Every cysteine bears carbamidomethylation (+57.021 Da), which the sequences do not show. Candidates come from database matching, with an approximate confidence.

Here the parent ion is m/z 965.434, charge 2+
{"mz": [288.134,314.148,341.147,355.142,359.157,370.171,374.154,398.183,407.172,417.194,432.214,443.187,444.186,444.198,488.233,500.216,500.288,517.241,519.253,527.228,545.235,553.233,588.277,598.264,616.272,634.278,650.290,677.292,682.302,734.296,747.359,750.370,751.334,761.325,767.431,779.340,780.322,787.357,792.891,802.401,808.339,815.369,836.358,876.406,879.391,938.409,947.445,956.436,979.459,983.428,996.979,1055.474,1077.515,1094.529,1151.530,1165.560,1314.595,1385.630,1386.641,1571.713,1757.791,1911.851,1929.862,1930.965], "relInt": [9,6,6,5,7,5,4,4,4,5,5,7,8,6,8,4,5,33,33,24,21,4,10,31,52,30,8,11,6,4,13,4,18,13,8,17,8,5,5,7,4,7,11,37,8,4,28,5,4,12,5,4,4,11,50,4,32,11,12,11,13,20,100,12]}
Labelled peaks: y3 (432.214), y4 (519.253), y5 (634.278), y6 (747.359), y7 (876.406), y8 (947.445), y10 (1151.530), y11 (1314.595), y12 (1385.630), y13 (1571.713), y15 (1757.791), y15++ (879.391), b4 (359.157), b5 (545.235), b6 (616.272), b7 (779.340), b8 (836.358), b9 (983.428), b4-H2O (341.147), b5-H2O (527.228), b6-H2O (598.264), b7-H2O (761.325), a5 (517.241), a6 (588.277), prec-H2O++ (956.436), prec (1929.862), int AEGW (444.186), y12 isotope (1386.641)
Rank 1: TAEGWAYGFAELDSEQR
Probability correct: 99%
Elemental formula: C85H120N22O30
Monoisotopic mass: 1928.8541 Da
Bonds covered: 12 of 16
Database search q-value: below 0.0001
Protein: N-acetyl-gamma-glutamyl-phosphate reductase (argC, B8H555)
Residues: 88-104
Species: Caulobacter vibrioides
Measured neutral mass: 1928.853 Da
Order not shown by the fragments: T1-A2, E3-G4, E15-R17

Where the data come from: The analysed material came from Caulobacter vibrioides NA1000. Sample conditions: strain: NA1000; material: whole cells. Enzyme: trypsin. Data acquired on timsTOF Pro.